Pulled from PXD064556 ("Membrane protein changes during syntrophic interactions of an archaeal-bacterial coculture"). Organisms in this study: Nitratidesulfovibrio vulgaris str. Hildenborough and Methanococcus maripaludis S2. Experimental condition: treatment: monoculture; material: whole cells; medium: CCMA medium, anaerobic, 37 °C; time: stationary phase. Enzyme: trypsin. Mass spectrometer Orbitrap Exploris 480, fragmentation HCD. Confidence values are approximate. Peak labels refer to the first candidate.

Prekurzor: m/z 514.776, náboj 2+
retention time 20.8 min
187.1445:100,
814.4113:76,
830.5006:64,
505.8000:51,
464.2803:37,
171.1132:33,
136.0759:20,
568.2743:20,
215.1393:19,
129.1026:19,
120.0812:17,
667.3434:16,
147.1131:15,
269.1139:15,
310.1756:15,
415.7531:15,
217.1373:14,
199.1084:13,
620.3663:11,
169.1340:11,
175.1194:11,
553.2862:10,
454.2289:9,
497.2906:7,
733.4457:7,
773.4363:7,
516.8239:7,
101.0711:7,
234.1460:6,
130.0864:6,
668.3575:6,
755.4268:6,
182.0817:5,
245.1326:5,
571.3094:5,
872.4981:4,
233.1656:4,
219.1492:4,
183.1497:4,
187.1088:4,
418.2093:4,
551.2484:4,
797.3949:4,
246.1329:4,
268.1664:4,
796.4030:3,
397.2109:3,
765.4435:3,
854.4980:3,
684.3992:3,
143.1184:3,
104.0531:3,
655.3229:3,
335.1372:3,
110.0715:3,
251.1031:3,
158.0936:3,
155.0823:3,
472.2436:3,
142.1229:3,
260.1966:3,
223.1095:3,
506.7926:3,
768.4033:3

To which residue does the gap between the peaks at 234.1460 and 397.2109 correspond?
The peaks are 163.0649 apart, matching tyrosine (Y) with residue mass 163.0633.

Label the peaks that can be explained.
120.08: imm. F; 129.10: y(1)-H2O; 130.09: y(1)-NH3; 136.08: imm. Y; 147.11: y(1); 187.14: a(2); 215.14: b(2); 223.11: int YS-CO; 234.15: y(2); 251.10: int YS; 335.14: int NGY; 397.21: y(3); 418.21: int FVNG; 454.23: y(4); 551.25: y(5)-NH3; 568.27: y(5); 667.34: y(6); 796.40: y(7)-H2O; 814.41: y(7)

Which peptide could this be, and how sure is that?
TIFVNGYSK (prob. 0.99)

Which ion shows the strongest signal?
m/z 187.1445, ion a(2), the first 2 residues (TI), charge 1+, minus CO.

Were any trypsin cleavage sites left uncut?
It has none.